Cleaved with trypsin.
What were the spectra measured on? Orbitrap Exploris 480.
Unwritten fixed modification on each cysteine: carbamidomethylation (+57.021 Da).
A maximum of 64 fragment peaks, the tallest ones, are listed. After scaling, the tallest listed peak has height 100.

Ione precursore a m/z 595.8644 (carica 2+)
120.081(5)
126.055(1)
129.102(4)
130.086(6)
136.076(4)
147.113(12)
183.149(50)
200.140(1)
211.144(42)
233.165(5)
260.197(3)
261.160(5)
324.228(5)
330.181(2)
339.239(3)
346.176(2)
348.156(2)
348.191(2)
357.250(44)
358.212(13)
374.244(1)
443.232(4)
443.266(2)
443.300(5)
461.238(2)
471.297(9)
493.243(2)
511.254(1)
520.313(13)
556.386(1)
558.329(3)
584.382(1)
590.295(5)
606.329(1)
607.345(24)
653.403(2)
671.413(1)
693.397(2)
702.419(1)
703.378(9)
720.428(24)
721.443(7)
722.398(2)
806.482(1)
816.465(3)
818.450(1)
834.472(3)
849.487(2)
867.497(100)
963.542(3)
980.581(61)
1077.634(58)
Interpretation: LPLFLSYPIK
P(correct): 0.99
Modified residues: none
Theoretical neutral mass: 1189.7111 Da
Precursor error: +2.7 ppm
Matched intensity: 92%
Cleavages seen: 9 of 9
Order not shown by the fragments: none
Explained peaks:
120.081(5) (imm(F))
126.055(1) (?)
129.102(4) (y1-H2O)
130.086(6) (y1-NH3)
136.076(4) (imm(Y))
147.113(12) (y1)
183.149(50) (a2)
200.140(1) (?)
211.144(42) (b2)
233.165(5) (internal-LF-CO)
260.197(3) (y2)
261.160(5) (internal-LF)
324.228(5) (b3)
330.181(2) (internal-FLS-H2O)
339.239(3) (y3-H2O)
346.176(2) (?)
348.156(2) (internal-SYP)
348.191(2) (internal-FLS)
357.250(44) (y3)
358.212(13) (internal-PLF)
374.244(1) (internal-LFL)
443.232(4) (?)
443.266(2) (?)
443.300(5) (a4)
461.238(2) (internal-LSYP)
471.297(9) (b4)
493.243(2) (?)
511.254(1) (internal-FLSY)
520.313(13) (y4)
556.386(1) (a5)
558.329(3) (internal-PLFLS)
584.382(1) (b5)
590.295(5) (?)
606.329(1) (?)
607.345(24) (y5)
653.403(2) (b6-H2O)
671.413(1) (b6)
693.397(2) (?)
702.419(1) (y6-H2O)
703.378(9) (?)
720.428(24) (y6)
721.443(7) (?)
722.398(2) (?)
806.482(1) (a7)
816.465(3) (b7-H2O)
818.450(1) (?)
834.472(3) (b7)
849.487(2) (y7-H2O)
867.497(100) (y7)
963.542(3) (?)
980.581(61) (y8)
1077.634(58) (y9)